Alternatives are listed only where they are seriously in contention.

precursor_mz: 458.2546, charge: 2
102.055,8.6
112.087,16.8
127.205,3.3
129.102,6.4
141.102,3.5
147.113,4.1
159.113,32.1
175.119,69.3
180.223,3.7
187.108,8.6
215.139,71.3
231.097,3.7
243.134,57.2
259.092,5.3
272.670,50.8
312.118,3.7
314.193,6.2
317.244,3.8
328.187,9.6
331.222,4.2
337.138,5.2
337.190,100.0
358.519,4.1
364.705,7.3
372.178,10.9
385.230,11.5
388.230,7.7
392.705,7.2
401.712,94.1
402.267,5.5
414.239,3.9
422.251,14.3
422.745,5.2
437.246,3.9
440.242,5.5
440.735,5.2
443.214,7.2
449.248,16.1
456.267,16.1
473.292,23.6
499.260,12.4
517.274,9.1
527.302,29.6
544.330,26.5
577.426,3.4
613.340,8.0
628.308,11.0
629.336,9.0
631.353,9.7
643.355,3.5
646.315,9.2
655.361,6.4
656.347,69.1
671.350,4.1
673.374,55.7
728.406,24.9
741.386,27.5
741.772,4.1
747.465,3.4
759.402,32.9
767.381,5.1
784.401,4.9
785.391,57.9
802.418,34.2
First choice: IEEAAARR, probability 0.99
Mods: none
Formula: C37H66N14O13
Error: +1.4 ppm
Intensity explained: 76%
Species: Akkermansia muciniphila
Order taken from the database: none
Annotated peaks: imm E (102.055), imm R-NH3 (112.087), y1+ (175.119), a2+ (215.139), int EE-CO (231.097), b2+ (243.134), int EE (259.092), y5++ (272.670), y2-NH3+ (314.193), y6-H2O++ (328.187), y2+ (331.222), y6++ (337.190), b3+ (372.178), y3-NH3+ (385.230), y7-H2O++ (392.705), y7++ (401.712), b4+ (443.214), precursor-H2O++ (449.248), y4-NH3+ (456.267), y4+ (473.292), y5-NH3+ (527.302), y5+ (544.330), y6-H2O+ (655.361), y6-NH3+ (656.347), y6+ (673.374), b7+ (741.386), y7-H2O+ (784.401), y7-NH3+ (785.391), y7+ (802.418)

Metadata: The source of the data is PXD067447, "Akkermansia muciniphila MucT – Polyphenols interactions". The sample was obtained from Akkermansia muciniphila ATCC BAA-835. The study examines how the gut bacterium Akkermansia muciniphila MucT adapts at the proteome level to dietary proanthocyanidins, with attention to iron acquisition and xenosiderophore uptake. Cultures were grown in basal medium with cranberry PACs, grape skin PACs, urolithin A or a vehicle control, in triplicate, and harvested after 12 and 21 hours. Sample details: strain: MucT (ATCC BAA-835); material: cells; medium: basal medium; treatment: vehicle control; time: 21 h. Proteins were cut into peptides with trypsin. For these measurements the instrument was Orbitrap Exploris 480 and fragmentation was done by HCD.